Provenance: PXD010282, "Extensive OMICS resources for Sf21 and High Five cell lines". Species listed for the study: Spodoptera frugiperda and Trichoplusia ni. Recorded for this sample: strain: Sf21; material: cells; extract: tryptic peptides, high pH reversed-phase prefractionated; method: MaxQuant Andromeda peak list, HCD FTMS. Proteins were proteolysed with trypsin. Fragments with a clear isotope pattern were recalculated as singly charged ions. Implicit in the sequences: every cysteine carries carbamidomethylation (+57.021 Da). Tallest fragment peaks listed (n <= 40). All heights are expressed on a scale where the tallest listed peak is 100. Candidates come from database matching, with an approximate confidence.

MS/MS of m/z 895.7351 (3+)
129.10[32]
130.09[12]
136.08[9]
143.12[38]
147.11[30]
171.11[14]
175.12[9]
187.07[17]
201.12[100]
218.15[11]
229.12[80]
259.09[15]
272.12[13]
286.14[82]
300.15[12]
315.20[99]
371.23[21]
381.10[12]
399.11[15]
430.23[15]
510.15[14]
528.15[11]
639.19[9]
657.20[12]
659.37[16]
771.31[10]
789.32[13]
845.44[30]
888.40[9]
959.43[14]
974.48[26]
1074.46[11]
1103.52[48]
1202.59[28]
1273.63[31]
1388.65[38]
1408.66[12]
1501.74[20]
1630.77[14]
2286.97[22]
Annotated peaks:
147.11 y1 +K
218.15 y2 +A
315.20 y3 +P
430.23 y4 +D
659.37 y6 +TK
845.44 y8 +GE
974.48 y9 +E
1103.52 y10 +E
1202.59 y11 +V
1273.63 y12 +A
1388.65 y13 +D
1501.74 y14 +L
1630.77 y15 +E
2286.97 y21
229.12 b2 +VE
286.14 b3 +G
129.10 y1-H2O
130.09 y1-NH3
201.12 a2
143.12 internal GL-CO
171.11 internal GL
187.07 internal EG
259.09 internal EE
300.15 internal EGL
399.11 internal EN(-nh3)GD
Best hit: VEGLEN(-nh3)GDEEELDAVEEGETKDPAK
How sure: 65%